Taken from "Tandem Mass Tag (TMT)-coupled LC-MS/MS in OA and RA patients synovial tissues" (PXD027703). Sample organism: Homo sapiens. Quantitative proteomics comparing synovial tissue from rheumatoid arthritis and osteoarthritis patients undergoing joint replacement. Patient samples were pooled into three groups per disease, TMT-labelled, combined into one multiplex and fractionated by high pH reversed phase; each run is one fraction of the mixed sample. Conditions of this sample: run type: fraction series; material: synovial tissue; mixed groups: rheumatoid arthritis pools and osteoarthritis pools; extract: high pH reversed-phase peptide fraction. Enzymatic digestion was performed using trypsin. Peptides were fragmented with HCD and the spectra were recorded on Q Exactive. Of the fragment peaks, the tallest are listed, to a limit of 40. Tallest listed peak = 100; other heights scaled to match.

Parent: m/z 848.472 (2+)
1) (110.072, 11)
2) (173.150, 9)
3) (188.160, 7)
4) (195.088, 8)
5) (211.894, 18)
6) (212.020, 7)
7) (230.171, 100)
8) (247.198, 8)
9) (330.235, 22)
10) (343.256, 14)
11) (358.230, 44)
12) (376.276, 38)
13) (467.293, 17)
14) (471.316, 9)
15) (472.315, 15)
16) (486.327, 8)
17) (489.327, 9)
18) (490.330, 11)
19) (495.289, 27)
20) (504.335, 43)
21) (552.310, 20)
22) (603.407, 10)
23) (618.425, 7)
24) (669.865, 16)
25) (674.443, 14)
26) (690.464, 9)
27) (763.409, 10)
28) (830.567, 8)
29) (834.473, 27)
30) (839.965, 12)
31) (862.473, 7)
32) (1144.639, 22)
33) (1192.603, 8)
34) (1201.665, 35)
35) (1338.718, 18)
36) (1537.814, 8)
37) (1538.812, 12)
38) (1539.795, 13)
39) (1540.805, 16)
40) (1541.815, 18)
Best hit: [TMT6plex]-QHGPNVC[Carbamidomethyl]AVQK[TMT6plex] (0.99)
Modifications: a TMT 6/10/11-plex tag on the N-terminus, carbamidomethylation on C7 and a TMT 6/10/11-plex tag on K11
Intensity explained: 72%
Bonds covered: 9 of 10
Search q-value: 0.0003
Protein: Transforming growth factor-beta-induced protein ig-h3 (TGFBI, Q15582)
Location: 43-53
Organism: Homo sapiens
Neutral mass: 1694.929 Da
Order not fixed by the main ion series: P4-N5
Labelled peaks: 230.171 is intact tag; 358.230 is b1; 504.335 is y2; 376.276 is y1; 1201.665 is y9; 834.473 is y5; 495.289 is b2; 1144.639 is y8; 330.235 is a1; 552.310 is b3; 1338.718 is y10; 467.293 is a2; 669.865 is y10^2+; 674.443 is y4; 839.965 is prec-17^2+; 110.072 is H immonium; 763.409 is b5; 603.407 is y3; 1192.603 is b9; 195.088 is internal HG; 486.327 is y2-18; 862.473 is b6